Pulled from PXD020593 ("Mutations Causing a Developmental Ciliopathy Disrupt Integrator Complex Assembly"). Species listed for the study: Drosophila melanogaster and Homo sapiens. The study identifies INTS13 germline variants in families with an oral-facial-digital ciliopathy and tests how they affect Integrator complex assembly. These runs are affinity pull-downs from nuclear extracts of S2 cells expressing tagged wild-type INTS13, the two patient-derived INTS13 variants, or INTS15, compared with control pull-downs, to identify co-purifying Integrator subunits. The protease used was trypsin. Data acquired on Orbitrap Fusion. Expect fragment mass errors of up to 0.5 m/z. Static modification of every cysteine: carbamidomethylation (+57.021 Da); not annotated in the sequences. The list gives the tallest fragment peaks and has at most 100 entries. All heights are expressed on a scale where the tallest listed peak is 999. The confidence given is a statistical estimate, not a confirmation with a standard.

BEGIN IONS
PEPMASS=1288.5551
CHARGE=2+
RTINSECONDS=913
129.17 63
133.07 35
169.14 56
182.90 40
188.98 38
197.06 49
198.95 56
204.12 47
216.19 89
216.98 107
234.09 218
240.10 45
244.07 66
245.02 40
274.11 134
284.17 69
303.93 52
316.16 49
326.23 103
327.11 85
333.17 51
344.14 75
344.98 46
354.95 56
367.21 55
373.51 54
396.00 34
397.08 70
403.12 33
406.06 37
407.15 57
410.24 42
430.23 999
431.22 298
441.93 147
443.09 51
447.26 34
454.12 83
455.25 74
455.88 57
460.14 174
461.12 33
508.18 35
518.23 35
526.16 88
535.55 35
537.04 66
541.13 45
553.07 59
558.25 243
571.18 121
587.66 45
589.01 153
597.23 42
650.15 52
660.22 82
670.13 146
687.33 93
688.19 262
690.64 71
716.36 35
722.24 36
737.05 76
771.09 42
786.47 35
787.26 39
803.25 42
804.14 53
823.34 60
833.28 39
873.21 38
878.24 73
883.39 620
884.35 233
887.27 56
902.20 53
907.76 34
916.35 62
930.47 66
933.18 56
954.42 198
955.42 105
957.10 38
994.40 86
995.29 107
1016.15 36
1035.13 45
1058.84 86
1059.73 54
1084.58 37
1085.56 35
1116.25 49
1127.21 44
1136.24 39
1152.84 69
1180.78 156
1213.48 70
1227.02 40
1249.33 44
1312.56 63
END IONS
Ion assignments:
ion	m/z
y2+	234.09
y3+	333.17
y4+	430.23
y5+	558.25
y6+	687.33
y7+	786.47
y8+	883.39
y9+	954.42
y18++	994.40
y19++	1058.84
y22++	1180.78
b2+	216.98
b3+	274.11
b5+	460.14
b6+	589.01
b7+	688.19
b8+	803.25
b12+	1249.33
y3-NH3+	316.16
b2-H2O+	198.95
b5-H2O+	441.93
b6-H2O+	571.18
b7-H2O+	670.13
b11-H2O+	1116.25
a2+	188.98
a7+	660.22
y4+ iso1	431.22
b5+ iso1	461.12
y8+ iso1	884.35
y9+ iso1	955.42
Best candidate: SEGADEVDESDDDEEAPVEKPVSK (near certain, 99%)
Elemental formula: C104H162N26O50
Calculated mass: 2575.0933 Da
Mass error: +0.9 ppm
Explained intensity: 57%
Bond coverage: 15 of 23
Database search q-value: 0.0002
Protein match: DNA-binding protein modulo (mod, P13469)
Neutral mass: 2575.096 Da
Order not fixed by the main ion series: S1-E2, A4-D5, E9-D12, D13-E15, S23-K24